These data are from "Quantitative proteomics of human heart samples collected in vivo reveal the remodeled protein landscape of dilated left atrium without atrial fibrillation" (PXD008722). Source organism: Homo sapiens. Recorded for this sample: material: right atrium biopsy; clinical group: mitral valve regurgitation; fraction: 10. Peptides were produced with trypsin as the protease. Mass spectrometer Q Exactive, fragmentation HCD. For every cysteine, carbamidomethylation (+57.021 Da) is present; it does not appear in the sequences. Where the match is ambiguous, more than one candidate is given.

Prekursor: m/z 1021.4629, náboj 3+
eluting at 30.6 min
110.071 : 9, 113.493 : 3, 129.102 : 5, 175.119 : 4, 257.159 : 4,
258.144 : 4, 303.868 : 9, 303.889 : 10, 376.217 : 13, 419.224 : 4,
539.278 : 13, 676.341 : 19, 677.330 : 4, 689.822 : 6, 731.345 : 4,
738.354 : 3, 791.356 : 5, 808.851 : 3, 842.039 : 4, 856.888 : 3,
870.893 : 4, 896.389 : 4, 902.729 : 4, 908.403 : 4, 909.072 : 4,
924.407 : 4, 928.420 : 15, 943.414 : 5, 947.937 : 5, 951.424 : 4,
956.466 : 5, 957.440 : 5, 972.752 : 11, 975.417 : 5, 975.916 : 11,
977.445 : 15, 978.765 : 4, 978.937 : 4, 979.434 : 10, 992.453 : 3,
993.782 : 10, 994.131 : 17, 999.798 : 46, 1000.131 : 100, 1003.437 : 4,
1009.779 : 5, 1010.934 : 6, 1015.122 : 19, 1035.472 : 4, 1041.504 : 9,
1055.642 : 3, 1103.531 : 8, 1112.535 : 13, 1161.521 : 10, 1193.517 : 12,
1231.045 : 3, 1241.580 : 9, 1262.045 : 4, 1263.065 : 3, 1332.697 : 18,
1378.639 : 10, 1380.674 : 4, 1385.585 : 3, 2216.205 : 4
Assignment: SRWQEGNVFSCSVM(+15.99)HEALHN(+0.98)HYTQK
Reliability: 80%
Could also be: none close
Measured neutral mass: 3061.367 Da
Assignments: 676.341 (y5) | 928.420 (y7) | 376.217 (y3) | 1112.535 (y9) | 539.278 (y4) | 1378.639 (y11) | 1041.504 (y8) | 110.071 (immonium H) | 1241.580 (y10) | 689.822 (y11++) | 129.102 (y1-H2O) | 957.440 (b8) | 791.356 (y6) | 257.159 (y2-H2O) | 258.144 (y2-NH3) | 1385.585 (b23-H2O++)